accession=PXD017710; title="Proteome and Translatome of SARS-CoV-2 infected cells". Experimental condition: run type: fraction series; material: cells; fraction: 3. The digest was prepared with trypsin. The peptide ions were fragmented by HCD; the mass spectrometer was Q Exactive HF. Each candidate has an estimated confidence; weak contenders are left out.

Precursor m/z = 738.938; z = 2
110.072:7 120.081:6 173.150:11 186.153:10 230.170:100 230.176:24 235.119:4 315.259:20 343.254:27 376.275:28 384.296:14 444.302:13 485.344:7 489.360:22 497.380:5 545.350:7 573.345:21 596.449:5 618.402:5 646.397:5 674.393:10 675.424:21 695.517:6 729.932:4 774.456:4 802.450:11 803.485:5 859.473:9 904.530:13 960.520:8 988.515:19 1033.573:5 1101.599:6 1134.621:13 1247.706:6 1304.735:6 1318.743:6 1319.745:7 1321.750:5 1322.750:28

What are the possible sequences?
1) (+229.16)-LTETQGELK(+229.16): 99%

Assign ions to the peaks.
whole tag (230.170) | a1 (315.259) | b1 (343.254) | y1 (376.275) | b2 (444.302) | y2 (489.360) | a3 (545.350) | b3 (573.345) | y3 (618.402) | a4 (646.397) | b4 (674.393) | y4 (675.424) | prec-H2O²⁺ (729.932) | a5 (774.456) | b5 (802.450) | y5 (803.485) | b6 (859.473) | y6 (904.530) | a7 (960.520) | b7 (988.515) | y7 (1033.573) | b8 (1101.599) | y8 (1134.621)